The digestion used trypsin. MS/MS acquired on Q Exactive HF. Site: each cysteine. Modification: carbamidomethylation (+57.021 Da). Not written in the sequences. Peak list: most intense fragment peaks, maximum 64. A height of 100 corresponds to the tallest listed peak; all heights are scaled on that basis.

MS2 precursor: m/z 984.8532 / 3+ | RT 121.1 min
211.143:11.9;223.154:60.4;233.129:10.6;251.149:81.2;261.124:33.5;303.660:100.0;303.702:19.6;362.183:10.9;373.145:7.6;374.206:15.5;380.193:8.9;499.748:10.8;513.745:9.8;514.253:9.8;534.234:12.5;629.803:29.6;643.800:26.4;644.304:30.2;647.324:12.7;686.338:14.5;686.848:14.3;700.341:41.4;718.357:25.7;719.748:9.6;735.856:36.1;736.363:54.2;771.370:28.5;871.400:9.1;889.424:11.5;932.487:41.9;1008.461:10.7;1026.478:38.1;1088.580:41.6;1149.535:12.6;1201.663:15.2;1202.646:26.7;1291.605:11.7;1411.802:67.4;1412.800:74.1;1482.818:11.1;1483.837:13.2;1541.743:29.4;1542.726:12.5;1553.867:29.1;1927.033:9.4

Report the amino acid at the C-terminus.
Lysine, written K.

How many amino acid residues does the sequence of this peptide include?
26 amino acid residues.

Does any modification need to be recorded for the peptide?
Modifications to report: none.

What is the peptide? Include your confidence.
HLEFFNTHPYIAAPILGVTLALEEEK (confidence 99%)

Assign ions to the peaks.
* 211.143 = PI internal
* 223.154 = a2
* 233.129 = PY-CO internal
* 251.149 = b2
* 261.124 = PY internal
* 362.183 = b3-H2O
* 374.206 = PYI internal
* 380.193 = b3
* 513.745 = b8^2
* 534.234 = y4
* 643.800 = b10^2
* 644.304 = b10^2+i
* 647.324 = y5
* 700.341 = b11^2
* 718.357 = y6
* 735.856 = b12^2
* 736.363 = b12^2+i
* 771.370 = b13^2
* 871.400 = b7-H2O
* 889.424 = b7
* 932.487 = y8
* 1008.461 = b8-H2O
* 1026.478 = b8
* 1088.580 = y10
* 1201.663 = y11
* 1411.802 = y13
* 1412.800 = y13+i
* 1482.818 = y14
* 1541.743 = b13
* 1553.867 = y15

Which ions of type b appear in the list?
b2, b3, b7, b8, b10, b11, b12 and b13.

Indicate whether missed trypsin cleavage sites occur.
Missed sites: 0.

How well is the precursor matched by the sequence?
Theory gives m/z 984.8550; the error is then -1.9 ppm.